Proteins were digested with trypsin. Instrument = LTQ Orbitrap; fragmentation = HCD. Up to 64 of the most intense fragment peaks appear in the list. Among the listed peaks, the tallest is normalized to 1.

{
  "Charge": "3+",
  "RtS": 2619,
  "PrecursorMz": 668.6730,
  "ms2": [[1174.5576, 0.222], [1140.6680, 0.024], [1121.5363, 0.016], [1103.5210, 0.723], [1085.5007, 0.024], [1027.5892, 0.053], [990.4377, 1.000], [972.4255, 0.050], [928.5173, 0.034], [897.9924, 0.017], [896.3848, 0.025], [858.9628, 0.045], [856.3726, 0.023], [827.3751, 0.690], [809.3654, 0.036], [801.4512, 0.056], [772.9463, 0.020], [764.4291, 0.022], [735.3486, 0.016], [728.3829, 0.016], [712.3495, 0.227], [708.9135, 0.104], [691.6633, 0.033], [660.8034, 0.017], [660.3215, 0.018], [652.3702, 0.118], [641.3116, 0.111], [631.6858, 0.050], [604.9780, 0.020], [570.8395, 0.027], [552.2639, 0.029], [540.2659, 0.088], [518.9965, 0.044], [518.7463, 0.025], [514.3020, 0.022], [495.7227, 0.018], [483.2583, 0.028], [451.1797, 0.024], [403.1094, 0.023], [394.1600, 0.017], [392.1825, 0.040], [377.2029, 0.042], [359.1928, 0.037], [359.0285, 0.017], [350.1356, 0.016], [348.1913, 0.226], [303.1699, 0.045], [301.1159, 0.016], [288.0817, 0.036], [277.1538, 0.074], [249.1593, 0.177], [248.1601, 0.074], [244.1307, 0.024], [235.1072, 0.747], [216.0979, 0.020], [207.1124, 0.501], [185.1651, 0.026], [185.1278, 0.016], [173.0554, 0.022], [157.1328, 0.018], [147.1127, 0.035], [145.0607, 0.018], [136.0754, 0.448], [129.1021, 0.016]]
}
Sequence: DGDDGQIYIVQARPETVK
Conf.: almost certain
Formula: C86H138N24O31; Calculated monoisotopic mass: 2002.9960 Da; Precursor error: +0.6 ppm; Matched intensity: 16%; Bond coverage: 10 of 17; Neutral mass: 2002.997 Da
Fragment matches:
y1	147.1127
y8	928.5173
y9	1027.5892
y9++	514.3020
y10	1140.6680
y10++	570.8395
y11++	652.3702
y12++	708.9135
y13++	772.9463
y14++	801.4512
y15++	858.9628
b2	173.0554
b3	288.0817
b4	403.1094
y1-H2O	129.1021
y13-NH3++	764.4291
a2	145.0607
immonium Y	136.0754
Looks chimeric with: YALYDATYETK, 2+, precursor 669.32. Ions: b2 235.1072, y2 248.1601, b3 348.1913, y3 377.2029, y4 540.2659, y5 641.3116, y6 712.3495, y7 827.3751, y8 990.4377, y9 1103.5210, y10 1174.5576